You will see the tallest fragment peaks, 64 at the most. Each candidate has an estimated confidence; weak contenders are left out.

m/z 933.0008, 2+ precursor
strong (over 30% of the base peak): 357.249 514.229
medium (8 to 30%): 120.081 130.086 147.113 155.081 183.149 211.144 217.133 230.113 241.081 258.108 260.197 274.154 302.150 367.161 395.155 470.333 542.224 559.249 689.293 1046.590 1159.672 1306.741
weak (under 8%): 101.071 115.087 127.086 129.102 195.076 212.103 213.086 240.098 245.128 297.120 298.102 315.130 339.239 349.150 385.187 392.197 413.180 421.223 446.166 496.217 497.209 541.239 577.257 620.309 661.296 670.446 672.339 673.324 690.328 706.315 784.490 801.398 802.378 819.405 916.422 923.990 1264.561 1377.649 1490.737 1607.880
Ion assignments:
357.249	y(3)
147.113	y(1)
542.224	b(5)-NH3
183.149	internal-IP-CO
211.144	internal-IP
470.333	y(4)
1159.672	y(10)
1046.590	y(9)
120.081	immonium F
217.133	internal-PF-CO
258.108	b(2)
230.113	a(2)
689.293	b(6)-NH3
1306.741	y(11)
395.155	b(4)-NH3
559.249	b(5)
130.086	y(1)-NH3
155.081	internal-GP
241.081	b(2)-NH3
302.150	internal-GPF
260.197	y(2)
129.102	y(1)-H2O
240.098	b(2)-H2O
245.128	internal-PF
315.130	b(3)
1490.737	b(13)-H2O
1264.561	b(11)-H2O
916.422	b(8)-H2O
1377.649	b(12)-H2O
620.309	internal-PFFLD
392.197	internal-PFF
349.150	internal-FNS
101.071	a(1)
802.378	b(7)-NH3
541.239	b(5)-H2O
784.490	y(7)
923.990	prec-H2O^2
127.086	internal-GP-CO
298.102	b(3)-NH3
1607.880	y(14)
670.446	y(6)
339.239	y(3)-H2O
819.405	b(7)
297.120	b(3)-H2O
706.315	b(6)
801.398	b(7)-H2O
Peptide matches: {"QEGPFFLDFNSIIPIK": "almost certain, 99%"}
Mods: none
Explained intensity: 80%
Protein match: Calpain-7 (CAPN7, Q9Y6W3)
Location: 793-808
Precursor neutral mass: 1863.987 Da

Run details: Taxon: Homo sapiens. Recorded for this sample: strain: VCaP; material: prostate cancer cell line. Digestion: trypsin. Tandem mass spectra were obtained on Q Exactive Plus by means of HCD fragmentation.